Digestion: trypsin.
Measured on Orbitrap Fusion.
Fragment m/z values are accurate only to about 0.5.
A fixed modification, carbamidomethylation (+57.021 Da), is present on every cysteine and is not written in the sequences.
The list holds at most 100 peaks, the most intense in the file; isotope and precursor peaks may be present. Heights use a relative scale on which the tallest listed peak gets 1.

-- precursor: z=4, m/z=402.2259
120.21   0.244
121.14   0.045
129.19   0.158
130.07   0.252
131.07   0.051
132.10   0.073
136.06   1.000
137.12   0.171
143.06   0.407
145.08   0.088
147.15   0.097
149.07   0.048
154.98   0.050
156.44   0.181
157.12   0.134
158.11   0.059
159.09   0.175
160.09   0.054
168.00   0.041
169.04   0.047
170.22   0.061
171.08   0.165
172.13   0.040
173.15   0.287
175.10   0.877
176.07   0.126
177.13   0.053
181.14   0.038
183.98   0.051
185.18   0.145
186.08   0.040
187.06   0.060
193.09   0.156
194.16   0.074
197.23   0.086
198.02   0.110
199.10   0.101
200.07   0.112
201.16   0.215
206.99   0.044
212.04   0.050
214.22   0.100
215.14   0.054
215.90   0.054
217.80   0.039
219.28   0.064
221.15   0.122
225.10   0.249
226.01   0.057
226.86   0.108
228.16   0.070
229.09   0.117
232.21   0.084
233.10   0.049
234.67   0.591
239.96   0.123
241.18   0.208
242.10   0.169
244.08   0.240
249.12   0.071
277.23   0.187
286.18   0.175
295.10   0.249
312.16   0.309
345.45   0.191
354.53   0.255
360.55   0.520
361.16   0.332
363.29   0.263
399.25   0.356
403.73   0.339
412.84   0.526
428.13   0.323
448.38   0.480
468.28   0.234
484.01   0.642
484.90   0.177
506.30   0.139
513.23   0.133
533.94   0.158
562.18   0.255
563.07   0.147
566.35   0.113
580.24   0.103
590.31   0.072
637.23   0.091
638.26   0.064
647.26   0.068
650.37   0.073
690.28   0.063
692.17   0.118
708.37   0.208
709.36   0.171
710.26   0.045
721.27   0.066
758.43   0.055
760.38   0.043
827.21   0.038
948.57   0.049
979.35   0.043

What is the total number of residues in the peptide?
The peptide has 16 residues.

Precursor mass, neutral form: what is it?
Applying (m/z − 1.00728) × 4 yields 1604.874 Da.

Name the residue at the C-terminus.
R (arginine).

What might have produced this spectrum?
  IGDAALVAAVAADHRR, 99%

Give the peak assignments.
175.10 [y1] | 468.28 [y3] | 234.67 [y3^2+] | 363.29 [y6^2+] | 412.84 [y7^2+] | 448.38 [y8^2+] | 484.01 [y9^2+] | 171.08 [b2] | 286.18 [b3] | 428.13 [b5] | 566.35 [y4-17] | 143.06 [a2]

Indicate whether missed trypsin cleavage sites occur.
Number missed: 1, directly after R15.

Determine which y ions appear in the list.
y1, y3, y6, y7, y8 and y9.

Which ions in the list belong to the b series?
b2, b3 and b5.

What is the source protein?
Molybdopterin converting factor, subunit 2 (moaE, A0R446), residues 91 to 106.